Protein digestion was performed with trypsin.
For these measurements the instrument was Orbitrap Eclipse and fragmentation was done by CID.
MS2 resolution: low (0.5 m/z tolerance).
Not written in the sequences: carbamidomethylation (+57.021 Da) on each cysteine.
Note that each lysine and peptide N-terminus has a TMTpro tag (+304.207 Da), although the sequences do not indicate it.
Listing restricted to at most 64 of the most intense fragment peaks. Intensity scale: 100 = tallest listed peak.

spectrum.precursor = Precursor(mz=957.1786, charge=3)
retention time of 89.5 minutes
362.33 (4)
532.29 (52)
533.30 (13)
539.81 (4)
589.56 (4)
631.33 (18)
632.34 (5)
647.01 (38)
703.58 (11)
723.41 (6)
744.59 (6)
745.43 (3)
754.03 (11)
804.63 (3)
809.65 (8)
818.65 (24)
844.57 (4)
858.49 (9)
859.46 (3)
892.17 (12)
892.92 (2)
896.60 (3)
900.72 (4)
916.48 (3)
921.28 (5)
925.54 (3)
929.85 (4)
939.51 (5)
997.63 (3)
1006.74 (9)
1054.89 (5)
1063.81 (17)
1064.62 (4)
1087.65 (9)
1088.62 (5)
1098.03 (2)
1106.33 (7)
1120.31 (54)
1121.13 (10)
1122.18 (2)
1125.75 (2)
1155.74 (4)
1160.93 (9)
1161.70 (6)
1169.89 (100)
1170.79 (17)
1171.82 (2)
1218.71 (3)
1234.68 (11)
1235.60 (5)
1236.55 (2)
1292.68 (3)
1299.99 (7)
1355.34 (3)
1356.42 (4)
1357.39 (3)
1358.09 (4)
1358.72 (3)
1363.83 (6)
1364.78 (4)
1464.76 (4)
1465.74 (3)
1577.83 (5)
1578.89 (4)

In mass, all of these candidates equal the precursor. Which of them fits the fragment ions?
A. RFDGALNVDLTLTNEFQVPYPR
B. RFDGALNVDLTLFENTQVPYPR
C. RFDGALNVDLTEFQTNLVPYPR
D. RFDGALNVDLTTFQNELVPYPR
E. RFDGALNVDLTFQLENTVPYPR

The peptide is RFDGALNVDLTEFQTNLVPYPR (C).

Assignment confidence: very high
Peaks accounted for: 1169.89 -> b18++, 1120.31 -> b17++, 532.29 -> y4+, 647.01 -> b9++, 818.65 -> b12++, 631.33 -> y5+, 1063.81 -> b16++, 533.30 -> y4+ M+1, 892.17 -> b13++, 703.58 -> b10++, 1234.68 -> y10+, 754.03 -> b11++, 1087.65 -> y9+, 858.49 -> y7+, 1160.93 -> b18-H2O++, 1006.74 -> b15++, 809.65 -> b12-H2O++, 744.59 -> y6+, 1363.83 -> y11+, 723.41 -> b3+, 1235.60 -> y10+ M+1, 1577.83 -> y13+, 632.34 -> y5+ M+1, 1088.62 -> y9+ M+1, 362.33 -> b3++, 1464.76 -> y12+, 1578.89 -> y13+ M+1, 539.81 -> b7++, 1364.78 -> y11+ M+1, 745.43 -> y6+ M+1, 1465.74 -> y12+ M+1, 997.63 -> b15-H2O++, 1292.68 -> b9+, 859.46 -> y7+ M+1, 896.60 -> y15++